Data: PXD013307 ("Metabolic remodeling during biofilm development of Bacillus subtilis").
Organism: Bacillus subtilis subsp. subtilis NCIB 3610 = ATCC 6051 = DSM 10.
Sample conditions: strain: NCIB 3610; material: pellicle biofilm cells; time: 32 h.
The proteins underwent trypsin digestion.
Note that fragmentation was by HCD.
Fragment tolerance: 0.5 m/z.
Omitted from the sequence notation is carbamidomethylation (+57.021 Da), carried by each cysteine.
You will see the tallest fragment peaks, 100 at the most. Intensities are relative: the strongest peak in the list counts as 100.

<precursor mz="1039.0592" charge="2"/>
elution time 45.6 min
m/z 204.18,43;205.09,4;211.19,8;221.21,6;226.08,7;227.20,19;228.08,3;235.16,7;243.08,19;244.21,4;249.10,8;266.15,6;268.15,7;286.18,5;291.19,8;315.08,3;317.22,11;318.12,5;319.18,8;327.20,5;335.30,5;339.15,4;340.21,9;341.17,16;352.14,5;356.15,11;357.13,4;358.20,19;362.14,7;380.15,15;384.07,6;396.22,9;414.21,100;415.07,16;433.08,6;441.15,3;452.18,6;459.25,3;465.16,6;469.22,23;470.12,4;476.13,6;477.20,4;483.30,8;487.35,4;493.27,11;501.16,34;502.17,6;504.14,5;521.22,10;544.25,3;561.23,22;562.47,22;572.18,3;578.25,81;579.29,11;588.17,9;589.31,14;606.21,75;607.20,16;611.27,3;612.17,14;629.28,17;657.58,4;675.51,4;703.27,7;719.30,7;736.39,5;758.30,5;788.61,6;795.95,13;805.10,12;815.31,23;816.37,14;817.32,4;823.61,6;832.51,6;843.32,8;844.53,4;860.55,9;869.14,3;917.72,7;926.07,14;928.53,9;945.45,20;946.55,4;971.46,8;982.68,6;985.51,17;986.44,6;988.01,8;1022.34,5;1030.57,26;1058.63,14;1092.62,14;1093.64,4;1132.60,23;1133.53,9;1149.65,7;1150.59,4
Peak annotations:
204.18: y2 +GK
317.22: y3 +L
414.21: y4 +P
501.16: y5 +S
629.28: y6 +Q
758.30: y7 +E
815.31: y8 +G
985.51: y10 +GL
493.27: y10^2+
1132.60: y11 +F
805.10: y15^2+
926.07: y17^2+ +NQ
227.20: b2 +IL
341.17: b3 +N
469.22: b4 +Q
606.21: b5 +H
703.27: b6 +P
945.45: b8 +LE
1092.62: b9 +F
1149.65: b10 +G
396.22: y4-H2O
483.30: y5-H2O
611.27: y6-H2O
452.18: b4-NH3
588.17: b5-H2O
589.31: b5-NH3
441.15: a4
578.25: a5
928.53: y9 or b8-NH3
415.07: y4 iso1
470.12: b4 iso1
502.17: y5 iso1
607.20: b5 iso1
946.55: b8 iso1
986.44: y10 iso1
1093.64: b9 iso1
1133.53: y11 iso1
1150.59: b10 iso1
Sequence: ILNQHPLEFGLGEQSPLGK
Certainty: 99%
Modified residues: none; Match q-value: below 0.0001; Precursor neutral mass: 2076.104 Da